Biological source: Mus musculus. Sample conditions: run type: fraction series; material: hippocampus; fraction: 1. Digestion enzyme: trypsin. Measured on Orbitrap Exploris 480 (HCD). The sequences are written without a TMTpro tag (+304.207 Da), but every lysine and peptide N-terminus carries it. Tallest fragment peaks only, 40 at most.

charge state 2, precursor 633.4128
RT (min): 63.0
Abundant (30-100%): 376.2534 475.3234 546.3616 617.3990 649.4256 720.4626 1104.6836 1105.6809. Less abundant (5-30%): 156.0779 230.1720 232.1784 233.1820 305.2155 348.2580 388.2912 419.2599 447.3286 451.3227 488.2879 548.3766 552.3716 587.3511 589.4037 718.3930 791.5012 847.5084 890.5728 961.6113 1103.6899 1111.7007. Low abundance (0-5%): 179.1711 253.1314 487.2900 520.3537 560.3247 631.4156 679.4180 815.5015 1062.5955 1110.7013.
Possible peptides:
#1 AVAAPTK, probability 0.99
Chemical formula: C45[13C]14H102N10[15N]4O15
Calculated monoisotopic mass: 1264.8000 Da
Intensity explained: 65%
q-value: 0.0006
Organism: Mus musculus
Measured neutral mass: 1264.811 Da
Assigned peaks:
| m/z | ion |
|---|---|
| 451.3227 | y1 |
| 552.3716 | y2 |
| 649.4256 | y3 |
| 720.4626 | y4 |
| 791.5012 | y5 |
| 890.5728 | y6 |
| 376.2534 | b1 |
| 475.3234 | b2 |
| 546.3616 | b3 |
| 617.3990 | b4 |
| 815.5015 | b6 |
| 631.4156 | y3-H2O |
| 348.2580 | a1 |
| 447.3286 | a2 |
| 589.4037 | a4 |
| 305.2155 | intact tag |